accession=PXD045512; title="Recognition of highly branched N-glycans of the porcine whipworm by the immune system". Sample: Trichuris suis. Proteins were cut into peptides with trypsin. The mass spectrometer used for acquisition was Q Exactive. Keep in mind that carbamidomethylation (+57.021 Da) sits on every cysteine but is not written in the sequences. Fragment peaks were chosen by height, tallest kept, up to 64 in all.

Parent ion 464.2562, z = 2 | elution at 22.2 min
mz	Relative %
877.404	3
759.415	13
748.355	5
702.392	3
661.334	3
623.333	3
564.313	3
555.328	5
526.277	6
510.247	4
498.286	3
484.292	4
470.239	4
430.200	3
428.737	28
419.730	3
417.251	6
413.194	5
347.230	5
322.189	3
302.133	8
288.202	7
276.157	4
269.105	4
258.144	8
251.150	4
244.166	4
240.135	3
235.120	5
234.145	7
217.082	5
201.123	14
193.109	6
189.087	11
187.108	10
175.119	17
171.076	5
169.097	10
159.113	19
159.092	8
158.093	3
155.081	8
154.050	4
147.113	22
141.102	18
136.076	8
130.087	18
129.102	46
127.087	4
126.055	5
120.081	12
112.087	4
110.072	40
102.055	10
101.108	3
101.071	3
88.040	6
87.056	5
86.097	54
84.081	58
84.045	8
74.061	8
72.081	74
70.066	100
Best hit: APGFAHLSK, 99%
Modifications: none
Elemental formula: C43H66N12O11
Precursor error: +0.5 ppm
Share of listed intensity explained: 63%
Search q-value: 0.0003
Organism: Trichuris suis
Precursor neutral mass: 926.498 Da
Ions assigned: y1 at 147.113, y2 at 234.145, y3 at 347.230, y4 at 484.292, y5 at 555.328, y6 at 702.392, y7 at 759.415, y8(2+) at 428.737, b2 at 169.097, y1-18 at 129.102, y1-17 at 130.087, y8-18(2+) at 419.730, a2 at 141.102, int PG-28 at 127.087, int PG at 155.081, int LS at 201.123, int HL at 251.150, int AHL at 322.189, int GFAH at 413.194, int PGFAH at 510.247, int PGFAHL at 623.333, imm. P at 70.066, imm. K-17 at 84.081, imm. L/I at 86.097, imm. K at 101.108, imm. H at 110.072, imm. F at 120.081